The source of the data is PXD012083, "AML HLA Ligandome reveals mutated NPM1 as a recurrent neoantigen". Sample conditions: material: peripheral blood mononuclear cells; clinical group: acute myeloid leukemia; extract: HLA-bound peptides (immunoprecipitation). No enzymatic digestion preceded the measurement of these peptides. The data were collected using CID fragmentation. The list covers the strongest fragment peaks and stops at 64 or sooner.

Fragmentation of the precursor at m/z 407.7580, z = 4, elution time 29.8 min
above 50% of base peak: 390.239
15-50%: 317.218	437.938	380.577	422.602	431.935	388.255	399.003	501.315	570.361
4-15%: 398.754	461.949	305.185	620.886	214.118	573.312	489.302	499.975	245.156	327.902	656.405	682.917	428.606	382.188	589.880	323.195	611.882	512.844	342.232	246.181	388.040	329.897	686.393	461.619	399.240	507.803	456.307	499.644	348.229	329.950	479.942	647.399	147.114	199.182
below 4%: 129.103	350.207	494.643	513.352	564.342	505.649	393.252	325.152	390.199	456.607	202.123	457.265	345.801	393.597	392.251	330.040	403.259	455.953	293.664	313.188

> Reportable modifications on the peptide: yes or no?
No, there is none to report.

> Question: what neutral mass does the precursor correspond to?
1627.003 Da. Working: subtract the proton mass 1.00728 from the m/z, then multiply by 4.

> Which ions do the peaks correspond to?
129.103 [y1-18], 147.114 [y1], 199.182 [a2], 245.156 [y5^2], 246.181 [y2], 293.664 [y6-18^2], 317.218 [y3], 342.232 [b9^3], 350.207 [y7-18^2], 380.577 [b10^3], 388.255 [y4], 403.259 [prec-18^4], 437.938 [b12^3], 456.307 [b8^2], 461.619 [b13^3], 489.302 [y5], 494.643 [b14^3], 505.649 [y14^3], 512.844 [b9^2], 570.361 [b10^2], 611.882 [b11-18^2], 620.886 [b11^2], 647.399 [b12-18^2], 656.405 [b12^2], 682.917 [b13-18^2]

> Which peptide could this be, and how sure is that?
LLKKKKGDLDTAAVK
P(correct): 99%

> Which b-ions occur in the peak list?
b8, b9, b10, b11, b12, b13 and b14.

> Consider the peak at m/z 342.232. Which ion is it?
Ion b9^3 is the peak at m/z 342.232: the first 9 residues (LLKKKKGDL), charge 3+.

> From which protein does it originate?
DNA topoisomerase 2-beta (TOP2B, Q02880), residues 1257 to 1271.

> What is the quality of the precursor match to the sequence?
Compared with the calculated m/z (407.7581), the error amounts to -0.2 ppm.